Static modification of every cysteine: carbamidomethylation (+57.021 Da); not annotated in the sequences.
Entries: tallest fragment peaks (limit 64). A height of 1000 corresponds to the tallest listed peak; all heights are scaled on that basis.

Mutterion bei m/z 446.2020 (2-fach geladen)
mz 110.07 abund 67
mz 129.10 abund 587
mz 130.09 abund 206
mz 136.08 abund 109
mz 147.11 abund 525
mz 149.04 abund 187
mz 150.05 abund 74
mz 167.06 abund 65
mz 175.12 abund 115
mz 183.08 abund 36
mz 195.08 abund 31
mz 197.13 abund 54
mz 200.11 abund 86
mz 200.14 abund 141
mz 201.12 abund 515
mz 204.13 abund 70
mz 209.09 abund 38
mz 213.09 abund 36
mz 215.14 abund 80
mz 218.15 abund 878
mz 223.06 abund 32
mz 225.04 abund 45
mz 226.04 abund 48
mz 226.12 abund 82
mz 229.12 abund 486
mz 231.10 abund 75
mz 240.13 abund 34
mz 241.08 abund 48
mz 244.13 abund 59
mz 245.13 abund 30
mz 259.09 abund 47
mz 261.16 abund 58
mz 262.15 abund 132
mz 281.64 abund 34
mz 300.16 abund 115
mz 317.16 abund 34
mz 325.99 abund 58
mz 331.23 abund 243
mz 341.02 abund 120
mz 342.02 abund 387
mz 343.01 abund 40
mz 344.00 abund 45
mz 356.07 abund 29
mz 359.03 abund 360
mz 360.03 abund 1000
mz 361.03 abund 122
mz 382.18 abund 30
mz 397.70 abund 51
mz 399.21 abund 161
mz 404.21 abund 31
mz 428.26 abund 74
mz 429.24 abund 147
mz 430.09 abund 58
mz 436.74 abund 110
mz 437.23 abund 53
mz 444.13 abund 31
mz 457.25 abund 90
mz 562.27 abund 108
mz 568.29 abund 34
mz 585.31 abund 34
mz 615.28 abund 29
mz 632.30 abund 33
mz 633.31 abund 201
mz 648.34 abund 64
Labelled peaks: imm. H (110.07), imm. Y (136.08), y1 (175.12), a2 (231.10), b2-H2O (241.08), b2 (259.09), y2 (262.15), y4 2+ (281.64), y5 2+ (317.16), y3-NH3 (382.18), y3 (399.21), y4 (562.27), y5 (633.31)
Best hit: EEAYHSR
Estimated probability: 0.90
Could also be: none
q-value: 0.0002
Source protein: Heterogeneous nuclear ribonucleoprotein U-like protein 2 (HNRNPUL2, Q1KMD3)
Position in protein: 219-225
Protein's organism: Homo sapiens
Measured neutral mass: 890.389 Da
Stretches of unproven order: none

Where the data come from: The sample originates from Homo sapiens. Conditions of this sample: strain: HEK293T; material: cells; genotype: control vector; treatment: control (empty vector); extract: anti-Flag immunoprecipitation. Peptides were generated by digestion with trypsin. Peptides were fragmented with HCD and the spectra were recorded on Orbitrap Fusion Lumos.